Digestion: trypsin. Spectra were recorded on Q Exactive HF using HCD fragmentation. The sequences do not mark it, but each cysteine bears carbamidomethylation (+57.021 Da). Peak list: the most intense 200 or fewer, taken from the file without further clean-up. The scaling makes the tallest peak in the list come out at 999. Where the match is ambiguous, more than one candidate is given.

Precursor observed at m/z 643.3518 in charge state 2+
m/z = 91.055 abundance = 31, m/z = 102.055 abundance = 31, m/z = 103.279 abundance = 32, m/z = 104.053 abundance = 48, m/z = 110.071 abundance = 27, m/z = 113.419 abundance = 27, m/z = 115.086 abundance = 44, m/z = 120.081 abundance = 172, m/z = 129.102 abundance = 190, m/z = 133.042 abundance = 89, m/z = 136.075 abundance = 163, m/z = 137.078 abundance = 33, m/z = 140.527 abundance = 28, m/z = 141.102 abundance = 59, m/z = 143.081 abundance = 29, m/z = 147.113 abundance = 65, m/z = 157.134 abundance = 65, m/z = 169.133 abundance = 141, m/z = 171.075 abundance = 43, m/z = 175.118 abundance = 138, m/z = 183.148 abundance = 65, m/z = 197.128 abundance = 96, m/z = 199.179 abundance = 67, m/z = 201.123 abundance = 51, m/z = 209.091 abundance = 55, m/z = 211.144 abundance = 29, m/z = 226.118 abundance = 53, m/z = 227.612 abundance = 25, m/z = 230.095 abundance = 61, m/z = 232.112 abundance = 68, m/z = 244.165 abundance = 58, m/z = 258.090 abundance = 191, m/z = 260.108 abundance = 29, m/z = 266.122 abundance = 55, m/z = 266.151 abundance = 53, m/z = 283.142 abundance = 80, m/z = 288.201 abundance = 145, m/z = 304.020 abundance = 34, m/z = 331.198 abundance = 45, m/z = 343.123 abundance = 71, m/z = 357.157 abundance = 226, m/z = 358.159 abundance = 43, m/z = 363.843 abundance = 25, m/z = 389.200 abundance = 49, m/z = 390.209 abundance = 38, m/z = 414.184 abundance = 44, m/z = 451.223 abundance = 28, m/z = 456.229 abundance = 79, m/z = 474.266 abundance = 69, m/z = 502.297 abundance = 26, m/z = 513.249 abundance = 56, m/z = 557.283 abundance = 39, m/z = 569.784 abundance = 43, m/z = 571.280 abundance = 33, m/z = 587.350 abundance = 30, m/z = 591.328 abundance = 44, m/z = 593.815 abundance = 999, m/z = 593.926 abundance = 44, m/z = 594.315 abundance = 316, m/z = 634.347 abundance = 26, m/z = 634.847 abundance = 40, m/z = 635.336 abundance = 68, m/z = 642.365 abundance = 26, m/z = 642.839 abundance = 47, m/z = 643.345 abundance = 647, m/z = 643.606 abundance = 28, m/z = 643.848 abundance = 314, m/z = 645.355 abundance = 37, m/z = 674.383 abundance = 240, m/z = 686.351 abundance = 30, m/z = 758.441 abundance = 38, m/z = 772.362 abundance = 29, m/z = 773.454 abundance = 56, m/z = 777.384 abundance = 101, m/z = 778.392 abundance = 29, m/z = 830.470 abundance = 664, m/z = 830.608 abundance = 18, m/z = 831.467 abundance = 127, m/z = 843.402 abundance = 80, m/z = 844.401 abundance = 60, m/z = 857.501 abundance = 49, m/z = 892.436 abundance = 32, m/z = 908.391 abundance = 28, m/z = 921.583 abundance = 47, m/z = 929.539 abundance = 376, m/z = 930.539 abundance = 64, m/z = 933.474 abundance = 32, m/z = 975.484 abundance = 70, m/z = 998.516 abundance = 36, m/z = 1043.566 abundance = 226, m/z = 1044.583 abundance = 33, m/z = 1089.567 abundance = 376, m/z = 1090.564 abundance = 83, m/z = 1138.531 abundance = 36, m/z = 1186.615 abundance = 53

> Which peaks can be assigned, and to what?
102.06 = imm. E, 133.04 = imm. C(cam), 169.13 = a2, 175.12 = y1, 197.13 = b2, 201.12 = int. SI, 230.10 = int. PC-CO, 232.11 = int. CV-CO, 258.09 = int. PC, 260.11 = int. CV, 357.16 = b3, 358.16 = b3 M+1, 456.23 = b4, 474.27 = y4, 513.25 = b5, 587.35 = y5, 593.82 = y11²⁺, 594.32 = y11²⁺ M+1, 634.35 = prec-H2O²⁺, 634.85 = prec-H2O²⁺ M+1, 643.35 = prec²⁺, 643.85 = prec²⁺ M+1, 674.38 = y6, 773.45 = y7, 830.47 = y8, 831.47 = y8 M+1, 929.54 = y9, 930.54 = y9 M+1, 1089.57 = y10, 1090.56 = y10 M+1, 1186.62 = y11

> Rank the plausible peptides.
VPCVGVSIGIER
Estimated probability: 0.99

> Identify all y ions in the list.
y1, y4, y5, y6, y7, y8, y9, y10 and y11.

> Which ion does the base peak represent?
m/z 593.815, ion y11²⁺, the last 11 residues (PCVGVSIGIER), charge 2+.

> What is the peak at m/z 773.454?
mz=773.454; ion=y7; description=the last 7 residues (VSIGIER), charge 1+